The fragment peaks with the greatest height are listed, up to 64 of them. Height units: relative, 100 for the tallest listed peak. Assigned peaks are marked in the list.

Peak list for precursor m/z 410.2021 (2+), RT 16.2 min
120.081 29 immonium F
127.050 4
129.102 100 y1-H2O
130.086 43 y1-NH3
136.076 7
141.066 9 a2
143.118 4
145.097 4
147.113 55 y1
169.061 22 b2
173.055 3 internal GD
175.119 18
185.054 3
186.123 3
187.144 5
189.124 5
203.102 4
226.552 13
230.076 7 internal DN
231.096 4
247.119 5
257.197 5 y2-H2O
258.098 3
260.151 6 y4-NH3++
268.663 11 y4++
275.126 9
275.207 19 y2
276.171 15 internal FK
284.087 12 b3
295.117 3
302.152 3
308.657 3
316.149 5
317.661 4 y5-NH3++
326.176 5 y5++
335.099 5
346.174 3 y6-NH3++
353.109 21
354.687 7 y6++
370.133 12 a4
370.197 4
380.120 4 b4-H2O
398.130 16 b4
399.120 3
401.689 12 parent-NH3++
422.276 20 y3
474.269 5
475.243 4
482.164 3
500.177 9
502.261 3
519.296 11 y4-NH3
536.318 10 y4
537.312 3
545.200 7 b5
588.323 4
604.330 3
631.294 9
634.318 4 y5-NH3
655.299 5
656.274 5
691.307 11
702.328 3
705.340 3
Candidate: [-17.0265]-QGDNFKK
Chance of being right: 99%
Alternative assignments: none in contention
Chemical formula: C36H54N10O12
Calculated monoisotopic mass: 818.3923 Da
Explained intensity: 68%
Taxon: Fervidobacterium pennivorans
Neutral mass: 818.390 Da
Stretches of unproven order: none

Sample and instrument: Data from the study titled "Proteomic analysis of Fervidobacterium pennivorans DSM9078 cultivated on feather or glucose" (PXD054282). Material from Fervidobacterium pennivorans DSM 9078 was analysed. Conditions of this sample: strain: DSM 9078; genome: CP003260. The protein sample was treated with trypsin for digestion. Measurements were performed with Orbitrap Exploris 480 as the instrument.